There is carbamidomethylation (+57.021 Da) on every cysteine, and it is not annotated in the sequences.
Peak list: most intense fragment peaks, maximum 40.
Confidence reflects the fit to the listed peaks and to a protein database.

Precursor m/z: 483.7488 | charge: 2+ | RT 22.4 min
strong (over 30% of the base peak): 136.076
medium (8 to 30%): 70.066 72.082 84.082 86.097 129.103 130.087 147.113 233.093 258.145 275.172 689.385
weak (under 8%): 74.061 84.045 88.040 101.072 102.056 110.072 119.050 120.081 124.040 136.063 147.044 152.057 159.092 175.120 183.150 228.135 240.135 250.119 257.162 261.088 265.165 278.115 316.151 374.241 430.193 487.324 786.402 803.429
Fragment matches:
147.113,y1
275.172,y2
374.241,y3
487.324,y4
689.385,y6
803.429,y7
278.115,b2
129.103,y1-H2O
130.087,y1-NH3
257.162,y2-H2O
258.145,y2-NH3
786.402,y7-NH3
261.088,b2-NH3
250.119,a2
228.135,internal VQ
316.151,internal SDL
430.193,internal NSDL
72.082,immonium V
84.045,immonium Q-NH3
84.082,immonium K-NH3
86.097,immonium L/I
88.040,immonium D
101.072,immonium Q
136.076,immonium Y
First choice: YNSDLVQK (firm, 99%)
Molecular formula: C42H67N11O15
Monoisotopic mass: 965.4818 Da
Precursor error: +1.3 ppm
Explained intensity: 77%
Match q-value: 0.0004
Protein: Tyrosine-protein kinase BTK (BTK, Q06187)
Residues: 134-141
Species: Homo sapiens
Precursor neutral mass: 965.483 Da
Order not fixed by the main ion series: S3-D4

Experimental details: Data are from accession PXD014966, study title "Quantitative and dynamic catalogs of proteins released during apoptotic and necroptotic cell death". Derived from Homo sapiens. The proteins underwent trypsin digestion. MS2 fragmentation method: HCD.